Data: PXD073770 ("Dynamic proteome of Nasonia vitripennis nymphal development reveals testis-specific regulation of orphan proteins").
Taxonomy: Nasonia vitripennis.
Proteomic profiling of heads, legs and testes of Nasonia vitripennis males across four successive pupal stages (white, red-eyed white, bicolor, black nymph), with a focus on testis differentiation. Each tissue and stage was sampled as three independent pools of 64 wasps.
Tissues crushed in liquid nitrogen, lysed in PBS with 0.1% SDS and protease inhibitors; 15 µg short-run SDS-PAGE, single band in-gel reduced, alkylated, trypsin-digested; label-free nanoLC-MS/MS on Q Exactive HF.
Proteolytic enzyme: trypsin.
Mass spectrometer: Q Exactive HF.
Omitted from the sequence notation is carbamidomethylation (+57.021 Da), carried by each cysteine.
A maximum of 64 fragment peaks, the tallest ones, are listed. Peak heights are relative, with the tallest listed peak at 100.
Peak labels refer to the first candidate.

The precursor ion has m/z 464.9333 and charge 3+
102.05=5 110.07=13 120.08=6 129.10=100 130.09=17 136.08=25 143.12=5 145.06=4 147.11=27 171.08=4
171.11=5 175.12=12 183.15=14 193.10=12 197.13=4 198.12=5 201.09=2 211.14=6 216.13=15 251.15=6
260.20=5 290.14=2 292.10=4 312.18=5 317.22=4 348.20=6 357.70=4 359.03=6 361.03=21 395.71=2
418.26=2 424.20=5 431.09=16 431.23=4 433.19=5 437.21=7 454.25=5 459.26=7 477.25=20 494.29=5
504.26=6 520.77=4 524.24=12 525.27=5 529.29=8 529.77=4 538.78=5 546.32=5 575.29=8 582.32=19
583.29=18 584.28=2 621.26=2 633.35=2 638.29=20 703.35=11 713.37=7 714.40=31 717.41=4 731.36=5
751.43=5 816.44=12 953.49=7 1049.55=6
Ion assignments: y1 +K = 147.11; y2 +I = 260.20; y4 +YA = 494.29; y7 +GSL = 751.43; y10 +PNS = 1049.55; b2 +KS = 216.13; y1-H2O = 129.10; y1-NH3 = 130.09; b2-H2O = 198.12; parent-NH3^3 = 459.26; imm(Y) = 136.08
Best hit: KSKPNSGSLYAIK
Posterior probability: 99%
Formula: C62H105N17O19 | Precursor mass error: +0.6 ppm | Share of listed intensity explained: 34% | Cleavages seen: 6 of 12 | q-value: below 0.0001 | Protein: Regucalcin (100113493, A0A7M7R298) | Residues the ladder does not order: K1-S2, P4-S6, G7-L9, Y10-A11
Likely co-fragmented peptide: SGM(+15.99)NSFDR, 2+, precursor 465.19. Ions: b2 = 145.06; y1 = 175.12; y2 = 290.14; b3 = 292.10; y3 = 437.21; y4 = 524.24; y5 = 638.29